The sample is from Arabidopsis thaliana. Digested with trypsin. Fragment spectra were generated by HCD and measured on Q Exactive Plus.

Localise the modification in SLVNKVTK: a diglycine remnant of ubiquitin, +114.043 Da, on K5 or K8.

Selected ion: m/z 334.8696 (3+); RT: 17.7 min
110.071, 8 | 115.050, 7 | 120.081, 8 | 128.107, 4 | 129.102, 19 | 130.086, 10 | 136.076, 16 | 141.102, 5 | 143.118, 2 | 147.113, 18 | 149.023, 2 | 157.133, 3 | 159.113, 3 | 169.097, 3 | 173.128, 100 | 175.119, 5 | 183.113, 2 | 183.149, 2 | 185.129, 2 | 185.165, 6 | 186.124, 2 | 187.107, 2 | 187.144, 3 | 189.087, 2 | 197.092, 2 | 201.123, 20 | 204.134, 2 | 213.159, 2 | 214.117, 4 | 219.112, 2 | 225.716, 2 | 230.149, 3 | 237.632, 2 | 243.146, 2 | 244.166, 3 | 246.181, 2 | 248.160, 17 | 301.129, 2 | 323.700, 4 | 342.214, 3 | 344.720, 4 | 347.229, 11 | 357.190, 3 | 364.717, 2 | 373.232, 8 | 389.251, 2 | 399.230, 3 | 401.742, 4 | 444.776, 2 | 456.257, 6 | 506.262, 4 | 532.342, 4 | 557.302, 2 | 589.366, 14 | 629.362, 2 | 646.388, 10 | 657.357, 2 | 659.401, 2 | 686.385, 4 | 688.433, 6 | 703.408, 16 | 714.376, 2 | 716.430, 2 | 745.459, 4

The modification must be on K5, not on K8, to fit y1 at 147.113, y2 at 248.160 and y3 at 347.229. The residue carrying it is K5: SLVNK[+114.0429]VTK.

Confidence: near certain
Fragment matches: 129.102 is y1-H2O; 130.086 is y1-NH3; 147.113 is y1; 173.128 is a2; 183.113 is b2-H2O; 185.165 is int(LV-CO); 186.124 is int(VN-CO); 201.123 is b2; 213.159 is int(LV); 214.117 is int(VN); 230.149 is y2-H2O; 248.160 is y2; 342.214 is int(K[+114.0429]V); 347.229 is y3; 357.190 is int(NK[+114.0429]); 401.742 is y6^2+; 456.257 is int(VNK[+114.0429]); 557.302 is int(NK[+114.0429]VT); 589.366 is y4; 686.385 is y5-NH3; 703.408 is y5